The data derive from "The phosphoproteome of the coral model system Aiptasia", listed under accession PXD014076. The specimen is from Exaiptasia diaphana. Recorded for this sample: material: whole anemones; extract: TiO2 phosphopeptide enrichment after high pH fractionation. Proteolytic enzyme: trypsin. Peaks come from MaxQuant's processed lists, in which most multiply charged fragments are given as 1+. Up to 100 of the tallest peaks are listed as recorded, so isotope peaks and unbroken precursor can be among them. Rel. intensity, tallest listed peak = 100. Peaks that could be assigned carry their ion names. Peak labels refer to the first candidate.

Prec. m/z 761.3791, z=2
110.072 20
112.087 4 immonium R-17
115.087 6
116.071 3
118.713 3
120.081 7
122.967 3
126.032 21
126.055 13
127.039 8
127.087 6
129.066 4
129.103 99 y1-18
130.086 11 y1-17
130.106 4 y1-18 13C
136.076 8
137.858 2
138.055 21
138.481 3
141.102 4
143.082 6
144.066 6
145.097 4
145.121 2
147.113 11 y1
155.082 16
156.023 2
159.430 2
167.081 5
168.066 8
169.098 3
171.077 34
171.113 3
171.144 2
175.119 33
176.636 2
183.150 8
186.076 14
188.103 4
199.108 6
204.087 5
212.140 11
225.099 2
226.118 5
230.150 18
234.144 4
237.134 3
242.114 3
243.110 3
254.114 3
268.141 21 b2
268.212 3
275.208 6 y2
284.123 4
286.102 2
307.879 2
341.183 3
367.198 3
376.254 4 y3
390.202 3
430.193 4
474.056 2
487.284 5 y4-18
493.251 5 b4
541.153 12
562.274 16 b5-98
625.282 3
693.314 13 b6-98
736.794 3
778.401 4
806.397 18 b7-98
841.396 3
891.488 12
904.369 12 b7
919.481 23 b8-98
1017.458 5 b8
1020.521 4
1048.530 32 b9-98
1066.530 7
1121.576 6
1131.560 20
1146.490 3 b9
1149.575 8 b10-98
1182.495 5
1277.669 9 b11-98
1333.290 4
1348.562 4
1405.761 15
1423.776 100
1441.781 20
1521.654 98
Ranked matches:
  (-17.03)-QRPQS(+79.97)MIIETKK (99%)
Modified residues: cyclisation to pyroglutamate on the N-terminus and phosphorylation on S5; Calculated monoisotopic mass: 1520.7422 Da; Intensity explained: 31%; Cleavages seen: 7 of 11; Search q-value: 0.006; Protein: Epidermal growth factor receptor kinase substrate 8 (A0A913XRS8); Organism: Exaiptasia diaphana; Observed mass: 1520.744 Da